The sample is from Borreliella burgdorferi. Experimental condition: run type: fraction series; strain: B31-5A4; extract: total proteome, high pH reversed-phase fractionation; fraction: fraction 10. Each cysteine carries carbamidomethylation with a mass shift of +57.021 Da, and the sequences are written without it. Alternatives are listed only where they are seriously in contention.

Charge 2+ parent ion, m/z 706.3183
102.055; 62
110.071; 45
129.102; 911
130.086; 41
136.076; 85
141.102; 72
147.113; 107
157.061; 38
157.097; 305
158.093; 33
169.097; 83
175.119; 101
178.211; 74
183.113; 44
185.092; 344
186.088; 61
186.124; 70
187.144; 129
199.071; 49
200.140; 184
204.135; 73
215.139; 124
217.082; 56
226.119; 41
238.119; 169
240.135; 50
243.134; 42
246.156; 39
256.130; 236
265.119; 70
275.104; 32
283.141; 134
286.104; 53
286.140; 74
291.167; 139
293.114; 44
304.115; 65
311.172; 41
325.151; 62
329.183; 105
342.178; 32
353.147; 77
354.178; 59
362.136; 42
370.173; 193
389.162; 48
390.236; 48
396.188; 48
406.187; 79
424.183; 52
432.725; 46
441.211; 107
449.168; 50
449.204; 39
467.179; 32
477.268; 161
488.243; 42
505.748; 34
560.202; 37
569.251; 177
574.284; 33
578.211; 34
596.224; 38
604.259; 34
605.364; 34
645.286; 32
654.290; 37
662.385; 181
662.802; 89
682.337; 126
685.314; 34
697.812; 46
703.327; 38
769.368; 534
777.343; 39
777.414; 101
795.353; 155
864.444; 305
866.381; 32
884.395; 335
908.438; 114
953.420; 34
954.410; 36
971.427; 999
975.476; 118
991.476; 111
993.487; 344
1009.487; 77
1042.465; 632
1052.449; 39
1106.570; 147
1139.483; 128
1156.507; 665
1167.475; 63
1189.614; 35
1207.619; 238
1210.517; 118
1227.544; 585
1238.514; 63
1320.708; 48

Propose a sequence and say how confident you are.
SPANASDSLYCAR
Estimated probability: 99%
Not ruled out: none

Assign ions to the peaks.
immonium Y 136.076
int. PA-CO 141.102
a2 157.097
y1-NH3 158.093
int. PA 169.097
y1 175.119
b2 185.092
int. AN 186.088
b3-H2O 238.119
y2 246.156
b3 256.130
int. PAN 283.141
a4 342.178
b4-NH3 353.147
int. PANA 354.178
b4 370.173
y3-NH3 389.162
y3 406.187
b5-NH3 424.183
b5 441.211
y4 569.251
y12-NH3²⁺ 654.290
y12²⁺ 662.802
y5 682.337
precursor-NH3²⁺ 697.812
y6 769.368
y7-H2O 866.381
y7 884.395
y8-H2O 953.420
y8-H2O 13C 954.410
y8 971.427
y9 1042.465
y10-NH3 1139.483
y10 1156.507
y11-NH3 1210.517
y11 1227.544

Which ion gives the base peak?
m/z 971.427: y8, the last 8 residues (SDSLYCAR), charge 1+.

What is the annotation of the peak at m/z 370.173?
You are looking at b4 at m/z 370.173, which corresponds to the first 4 residues (SPAN), charge 1+.

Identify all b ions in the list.
b2, b3, b4 and b5.

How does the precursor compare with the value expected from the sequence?
Against the calculated m/z of 706.3172, the error is +1.6 ppm.